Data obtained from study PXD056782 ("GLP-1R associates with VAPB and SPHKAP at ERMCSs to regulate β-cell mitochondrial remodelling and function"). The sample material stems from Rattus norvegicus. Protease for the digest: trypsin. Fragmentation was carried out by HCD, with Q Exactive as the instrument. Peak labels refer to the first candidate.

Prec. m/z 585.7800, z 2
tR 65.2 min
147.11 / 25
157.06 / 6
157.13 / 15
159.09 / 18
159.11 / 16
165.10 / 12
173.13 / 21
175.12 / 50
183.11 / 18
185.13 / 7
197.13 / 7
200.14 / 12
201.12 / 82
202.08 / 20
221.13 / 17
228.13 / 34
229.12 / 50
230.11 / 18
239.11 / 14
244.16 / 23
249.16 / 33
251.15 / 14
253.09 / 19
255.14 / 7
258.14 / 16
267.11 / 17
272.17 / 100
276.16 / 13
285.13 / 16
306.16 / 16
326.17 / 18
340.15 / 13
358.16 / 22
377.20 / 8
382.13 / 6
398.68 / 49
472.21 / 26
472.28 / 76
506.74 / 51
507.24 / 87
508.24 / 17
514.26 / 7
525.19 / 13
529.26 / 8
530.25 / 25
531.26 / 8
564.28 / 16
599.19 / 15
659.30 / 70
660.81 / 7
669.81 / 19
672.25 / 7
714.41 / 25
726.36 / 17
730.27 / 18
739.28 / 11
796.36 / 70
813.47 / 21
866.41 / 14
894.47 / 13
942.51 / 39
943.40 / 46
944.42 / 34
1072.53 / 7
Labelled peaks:
272.17  y2
796.36  y6
659.30  y5
175.12  y1
398.68  y6²⁺
228.13  b2
472.21  y7²⁺
530.25  y4
525.19  HEEE internal
200.14  a2
255.14  y2-NH3
Suggested sequence: [Carbamyl]-AIFHEEEPR - fair, 80%; or something else - speculative, 20%
Measured neutral mass: 1169.545 Da